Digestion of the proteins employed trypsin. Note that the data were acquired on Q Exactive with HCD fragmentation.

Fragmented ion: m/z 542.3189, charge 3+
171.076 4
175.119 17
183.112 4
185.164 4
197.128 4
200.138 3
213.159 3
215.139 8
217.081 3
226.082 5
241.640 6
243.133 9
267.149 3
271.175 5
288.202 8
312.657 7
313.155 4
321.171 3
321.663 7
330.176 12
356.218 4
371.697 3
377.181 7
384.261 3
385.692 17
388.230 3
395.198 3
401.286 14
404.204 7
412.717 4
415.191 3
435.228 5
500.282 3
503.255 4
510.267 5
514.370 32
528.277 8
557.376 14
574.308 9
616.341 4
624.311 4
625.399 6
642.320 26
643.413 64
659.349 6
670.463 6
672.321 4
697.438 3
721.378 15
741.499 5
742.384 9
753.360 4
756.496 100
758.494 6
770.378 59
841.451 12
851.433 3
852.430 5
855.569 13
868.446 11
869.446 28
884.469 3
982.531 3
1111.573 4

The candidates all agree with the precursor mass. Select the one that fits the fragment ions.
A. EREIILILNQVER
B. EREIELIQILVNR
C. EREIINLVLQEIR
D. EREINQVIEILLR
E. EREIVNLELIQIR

Choose D, EREINQVIEILLR.

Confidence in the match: almost certain
Identified fragments: 175.12 = y1, 185.16 = int. VI-CO, 213.16 = int. VI, 215.14 = int. EI-CO, 243.13 = int. EI, 271.18 = y2-NH3, 288.20 = y2, 312.66 = b5-H2O++, 321.66 = b5++, 356.22 = int. IEI, 377.18 = b6-NH3++, 384.26 = y3-NH3, 385.69 = b6++, 401.29 = y3, 415.19 = b3, 435.23 = b7++, 500.28 = a4, 510.27 = b4-H2O, 514.37 = y4, 528.28 = b4, 624.31 = b5-H2O, 625.40 = y5-H2O, 642.32 = b5, 643.41 = y5, 742.38 = a6, 756.50 = y6, 770.38 = b6, 841.45 = a7, 851.43 = b7-H2O, 855.57 = y7, 869.45 = b7, 982.53 = b8, 1111.57 = b9